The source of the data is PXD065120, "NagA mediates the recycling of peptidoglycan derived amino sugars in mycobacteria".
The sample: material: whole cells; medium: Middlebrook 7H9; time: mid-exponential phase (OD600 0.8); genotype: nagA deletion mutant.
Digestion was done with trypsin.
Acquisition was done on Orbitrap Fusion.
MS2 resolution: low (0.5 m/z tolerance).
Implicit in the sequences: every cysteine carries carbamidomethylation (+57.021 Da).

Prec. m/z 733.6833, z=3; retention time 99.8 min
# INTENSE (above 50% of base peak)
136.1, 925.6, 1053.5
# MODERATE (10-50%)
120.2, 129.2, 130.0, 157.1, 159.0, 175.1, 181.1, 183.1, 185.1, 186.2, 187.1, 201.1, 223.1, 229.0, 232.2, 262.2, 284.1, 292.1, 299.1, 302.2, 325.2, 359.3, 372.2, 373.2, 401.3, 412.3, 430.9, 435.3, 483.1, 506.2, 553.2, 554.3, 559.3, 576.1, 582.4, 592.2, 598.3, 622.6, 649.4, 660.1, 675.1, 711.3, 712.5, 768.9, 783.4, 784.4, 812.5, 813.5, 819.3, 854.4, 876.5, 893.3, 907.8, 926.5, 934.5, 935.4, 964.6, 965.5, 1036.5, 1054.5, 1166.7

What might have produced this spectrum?
SPNIFFNNVLAQADDYQDK
Probability: 99%

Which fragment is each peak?
* 136.1 = imm. Y
* 1053.5 = y9
* 412.3 = b4
* 934.5 = b8
* 854.4 = y7
* 783.4 = y6
* 1054.5 = y9 M+1
* 157.1 = a2
* 373.2 = y3-NH3
* 553.2 = y4
* 129.2 = y1-H2O
* 935.4 = b8 M+1
* 185.1 = b2
* 262.2 = y2
* 559.3 = b5
* 1166.7 = y10
* 784.4 = y6 M+1
* 299.1 = b3
* 120.2 = imm. F
* 372.2 = y3-H2O